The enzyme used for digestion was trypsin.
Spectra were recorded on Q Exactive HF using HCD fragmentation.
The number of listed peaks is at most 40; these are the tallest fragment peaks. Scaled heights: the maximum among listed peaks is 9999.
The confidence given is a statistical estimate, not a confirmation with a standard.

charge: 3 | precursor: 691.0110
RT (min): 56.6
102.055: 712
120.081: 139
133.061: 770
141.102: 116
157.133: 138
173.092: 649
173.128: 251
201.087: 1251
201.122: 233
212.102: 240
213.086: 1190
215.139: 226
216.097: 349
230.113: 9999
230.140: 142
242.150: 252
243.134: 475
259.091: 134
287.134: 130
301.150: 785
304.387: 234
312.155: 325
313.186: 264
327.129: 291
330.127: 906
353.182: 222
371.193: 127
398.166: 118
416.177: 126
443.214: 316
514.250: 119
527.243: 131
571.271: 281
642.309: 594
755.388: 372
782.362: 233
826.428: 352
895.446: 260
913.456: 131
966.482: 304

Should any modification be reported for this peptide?
Modifications to report: none.

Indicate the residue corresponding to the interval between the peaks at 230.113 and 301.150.
The gap comes to 71.037. The residue that fits is alanine (A), residue mass 71.037.

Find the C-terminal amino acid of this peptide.
It is asparagine (N).

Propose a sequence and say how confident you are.
  AEELQALASAIESLESGAAPN - 99%

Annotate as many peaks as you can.
y1 133.061 | y2 230.113 | y3 301.150 | b2 201.087 | b3 330.127 | b4 443.214 | b5 571.271 | b6 642.309 | b7 755.388 | b8 826.428 | b9 913.456 | y2-H2O 212.102 | y2-NH3 213.086 | b9-H2O 895.446 | b10-H2O 966.482 | a2 173.092 | int(SL-CO) 173.128 | int(SL) 201.122 | int(EL-CO) 215.139 | int(SGA) 216.097 | int(LQ) 242.150 | int(EL) 243.134 | int(EE) 259.091 | int(SGAA) 287.134 | int(LQA) 313.186 | int(ELQ-H2O) 353.182 | int(ELQ) 371.193 | E immonium 102.055

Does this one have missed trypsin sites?
No.